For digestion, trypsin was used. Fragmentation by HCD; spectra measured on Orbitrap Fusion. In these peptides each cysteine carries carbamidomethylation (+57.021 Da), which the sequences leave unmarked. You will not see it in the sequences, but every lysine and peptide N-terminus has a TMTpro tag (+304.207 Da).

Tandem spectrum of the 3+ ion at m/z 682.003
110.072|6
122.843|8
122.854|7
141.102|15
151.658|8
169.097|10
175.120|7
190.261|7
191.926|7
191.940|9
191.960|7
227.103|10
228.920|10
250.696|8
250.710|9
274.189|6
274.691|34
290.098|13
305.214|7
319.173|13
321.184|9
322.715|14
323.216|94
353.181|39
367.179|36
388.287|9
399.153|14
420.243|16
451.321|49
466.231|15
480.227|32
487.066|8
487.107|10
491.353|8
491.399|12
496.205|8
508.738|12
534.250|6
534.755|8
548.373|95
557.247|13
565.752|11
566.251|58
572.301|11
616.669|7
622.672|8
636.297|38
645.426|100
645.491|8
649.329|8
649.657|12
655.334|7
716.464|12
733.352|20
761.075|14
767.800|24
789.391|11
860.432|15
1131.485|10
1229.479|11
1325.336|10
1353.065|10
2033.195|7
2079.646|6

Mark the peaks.
y1 = 451.321 | y2 = 548.373 | y2 2+ = 274.691 | y3 = 645.426 | y3 2+ = 323.216 | y4 = 716.464 | b1 = 420.243 | b8 = 1229.479 | b3-H3PO4 = 636.297 | b4-H3PO4 = 733.352 | internal-AP-CO = 141.102 | internal-AP = 169.097 | internal-PE = 227.103 | internal-PEGD = 399.153 | internal-PPEGD = 496.205 | whole tag = 305.214

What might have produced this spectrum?
DM[Oxidation]S[Phospho]PPEGDVAPPK (0.99)

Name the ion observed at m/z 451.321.
Peak m/z 451.321 -> y1: the last residue (K), charge 1+.

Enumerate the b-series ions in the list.
b1 and b8.

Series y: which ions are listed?
y1, y2, y3 and y4.

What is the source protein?
Capping protein inhibiting regulator of actin like (Cracdl, E9Q3M9), residues 505 to 517.